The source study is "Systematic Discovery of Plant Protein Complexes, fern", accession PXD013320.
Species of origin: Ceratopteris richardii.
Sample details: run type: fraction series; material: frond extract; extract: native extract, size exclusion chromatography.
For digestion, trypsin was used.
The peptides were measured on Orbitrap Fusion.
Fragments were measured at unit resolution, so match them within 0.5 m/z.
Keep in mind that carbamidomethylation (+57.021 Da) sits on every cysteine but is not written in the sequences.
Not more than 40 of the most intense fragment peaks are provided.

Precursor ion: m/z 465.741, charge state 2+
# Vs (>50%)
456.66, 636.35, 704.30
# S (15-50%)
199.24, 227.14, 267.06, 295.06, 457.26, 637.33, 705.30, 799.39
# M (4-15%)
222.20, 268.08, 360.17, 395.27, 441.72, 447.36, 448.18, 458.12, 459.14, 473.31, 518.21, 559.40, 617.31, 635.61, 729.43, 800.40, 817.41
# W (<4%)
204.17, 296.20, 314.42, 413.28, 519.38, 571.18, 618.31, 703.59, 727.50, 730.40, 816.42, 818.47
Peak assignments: y2 204.17, a2 267.06, b2 295.06, y4 360.17, precursor-H2O++ 456.66, b3 458.12, y5 473.31, b4 571.18, y6 636.35, y6 13C 637.33, y7 799.39, y7 13C 800.40
Suggested sequence: MYYLGVGK, 0.99
Modifications: none; Molecular formula: C44H67N9O11S; Calculated monoisotopic mass: 929.4681 Da; Taxon: Ceratopteris richardii; Residues the ladder does not order: G5-V6, G7-K8